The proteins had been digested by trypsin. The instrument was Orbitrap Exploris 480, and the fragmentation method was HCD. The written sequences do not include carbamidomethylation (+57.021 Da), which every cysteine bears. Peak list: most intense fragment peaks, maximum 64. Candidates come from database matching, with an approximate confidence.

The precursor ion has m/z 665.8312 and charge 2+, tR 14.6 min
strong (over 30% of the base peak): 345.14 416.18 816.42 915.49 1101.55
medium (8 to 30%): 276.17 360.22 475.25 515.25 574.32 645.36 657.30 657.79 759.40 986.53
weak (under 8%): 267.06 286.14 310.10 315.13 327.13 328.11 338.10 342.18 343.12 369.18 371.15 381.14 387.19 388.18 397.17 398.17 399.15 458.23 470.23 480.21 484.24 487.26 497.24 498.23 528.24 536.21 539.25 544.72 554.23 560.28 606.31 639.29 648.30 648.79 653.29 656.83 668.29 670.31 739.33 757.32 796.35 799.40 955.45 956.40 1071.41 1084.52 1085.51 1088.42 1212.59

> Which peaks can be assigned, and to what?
[(286.14, "internal DAV"), (315.13, "internal QDA"), (327.13, "b3-H2O"), (328.11, "b3-NH3"), (342.18, "internal AVGN"), (345.14, "b3"), (360.22, "y3"), (388.18, "a4"), (398.17, "b4-H2O"), (399.15, "b4-NH3"), (416.18, "b4"), (458.23, "y4-NH3"), (475.25, "y4"), (487.26, "a5"), (497.24, "b5-H2O"), (515.25, "b5"), (574.32, "y5"), (606.31, "y12-H2O++"), (645.36, "y6"), (656.83, "precursor-H2O++"), (668.29, "b7-H2O"), (759.40, "y7"), (799.40, "y8-NH3"), (816.42, "y8"), (915.49, "y9"), (986.53, "y10"), (1084.52, "y11-NH3"), (1101.55, "y11"), (1212.59, "y12-NH3")]

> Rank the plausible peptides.
TQDAVGNAVDNVK (99%)
Probable second peptide in the scan: ISDPAPATCGACGAEGSM[Oxidation]TK (3+, m/z 666.28): b5 484.24, y5 539.25, y7 739.33, y8 796.35